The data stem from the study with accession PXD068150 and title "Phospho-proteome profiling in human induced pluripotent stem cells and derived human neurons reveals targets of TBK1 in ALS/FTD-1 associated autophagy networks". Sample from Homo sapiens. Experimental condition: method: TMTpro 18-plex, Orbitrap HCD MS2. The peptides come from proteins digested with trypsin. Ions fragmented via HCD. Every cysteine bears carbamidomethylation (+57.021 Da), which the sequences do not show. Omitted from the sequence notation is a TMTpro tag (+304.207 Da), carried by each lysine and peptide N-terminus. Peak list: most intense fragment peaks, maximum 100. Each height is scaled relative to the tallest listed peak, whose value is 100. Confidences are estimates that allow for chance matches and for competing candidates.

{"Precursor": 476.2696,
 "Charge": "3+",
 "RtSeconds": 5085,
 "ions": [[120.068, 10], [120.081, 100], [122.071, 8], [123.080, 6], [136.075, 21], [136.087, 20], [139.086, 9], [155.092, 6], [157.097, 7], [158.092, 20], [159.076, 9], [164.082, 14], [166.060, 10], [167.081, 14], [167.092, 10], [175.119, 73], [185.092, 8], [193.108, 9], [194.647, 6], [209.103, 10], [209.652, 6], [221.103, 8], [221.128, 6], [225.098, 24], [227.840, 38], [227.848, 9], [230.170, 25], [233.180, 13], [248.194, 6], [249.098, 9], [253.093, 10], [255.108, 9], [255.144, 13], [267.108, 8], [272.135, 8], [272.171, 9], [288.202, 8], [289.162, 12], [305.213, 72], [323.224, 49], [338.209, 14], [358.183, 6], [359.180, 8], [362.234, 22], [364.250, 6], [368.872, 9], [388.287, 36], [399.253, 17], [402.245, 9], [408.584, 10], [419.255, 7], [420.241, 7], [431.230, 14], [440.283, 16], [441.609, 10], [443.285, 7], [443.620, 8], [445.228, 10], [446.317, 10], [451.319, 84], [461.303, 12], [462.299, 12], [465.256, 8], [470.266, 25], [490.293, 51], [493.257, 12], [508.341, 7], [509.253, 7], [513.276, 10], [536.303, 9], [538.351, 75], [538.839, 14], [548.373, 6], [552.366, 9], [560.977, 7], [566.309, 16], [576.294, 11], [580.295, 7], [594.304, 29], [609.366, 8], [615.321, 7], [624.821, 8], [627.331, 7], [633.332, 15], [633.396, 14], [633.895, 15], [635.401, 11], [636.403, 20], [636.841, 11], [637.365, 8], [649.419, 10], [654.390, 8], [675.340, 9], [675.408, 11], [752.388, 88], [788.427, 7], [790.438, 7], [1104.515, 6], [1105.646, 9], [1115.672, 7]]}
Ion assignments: 120.081 (imm. F), 305.213 (whole tag), 338.209 (y(3)++), 362.234 (b(1)), 445.228 (b(5)++), 451.319 (y(1)), 462.299 (a(2)), 470.266 (parent-H2O+++), 490.293 (b(2)), 538.351 (y(2)), 609.366 (a(3)), 637.365 (b(3)), 675.408 (y(3)), 752.388 (b(4)), 790.438 (y(4))
ID: GQFDHSK 99%
Modified residues: only the fixed ones | Molecular formula: C51[13C]14H101N13[15N]4O18 | Monoisotopic mass: 1425.7862 Da | Bonds covered: 6 of 6 | Organism: Homo sapiens | Precursor neutral mass: 1425.787 Da